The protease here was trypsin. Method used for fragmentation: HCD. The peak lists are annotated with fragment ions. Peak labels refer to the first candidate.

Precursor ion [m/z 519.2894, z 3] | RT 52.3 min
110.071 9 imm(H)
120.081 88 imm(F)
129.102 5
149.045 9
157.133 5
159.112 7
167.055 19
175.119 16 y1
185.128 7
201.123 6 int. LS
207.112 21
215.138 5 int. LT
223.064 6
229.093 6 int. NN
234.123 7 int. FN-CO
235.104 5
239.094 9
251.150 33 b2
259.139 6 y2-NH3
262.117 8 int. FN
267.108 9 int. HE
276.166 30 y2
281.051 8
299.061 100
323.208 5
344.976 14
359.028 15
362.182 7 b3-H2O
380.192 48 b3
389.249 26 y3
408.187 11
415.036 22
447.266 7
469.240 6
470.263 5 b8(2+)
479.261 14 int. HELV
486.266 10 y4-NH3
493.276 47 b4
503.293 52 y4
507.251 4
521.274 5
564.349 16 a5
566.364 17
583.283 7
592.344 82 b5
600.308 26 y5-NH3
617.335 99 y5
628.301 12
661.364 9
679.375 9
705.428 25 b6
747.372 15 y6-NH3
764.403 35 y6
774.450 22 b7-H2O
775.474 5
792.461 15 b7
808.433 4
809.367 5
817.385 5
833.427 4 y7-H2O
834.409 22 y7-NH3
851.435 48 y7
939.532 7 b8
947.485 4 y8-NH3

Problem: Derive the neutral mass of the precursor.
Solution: Taking the proton mass 1.00728 off the m/z and then multiplying by 3 gives 1554.846 Da.

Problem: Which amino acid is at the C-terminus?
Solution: The residue is arginine (R).

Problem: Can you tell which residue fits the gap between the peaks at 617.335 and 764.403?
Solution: The step is 147.068; phenylalanine (F) has residue mass 147.068 and matches it.

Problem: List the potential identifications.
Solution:
- LHELVLSFNNLTR, 99%

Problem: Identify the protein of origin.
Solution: Leucine-rich repeats and immunoglobulin-like domains protein 1 (LRIG1, Q96JA1), residues 309 to 321.

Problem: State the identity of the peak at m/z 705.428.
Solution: The ion observed at m/z 705.428 is b6. It represents the first 6 residues (LHELVL), charge 1+.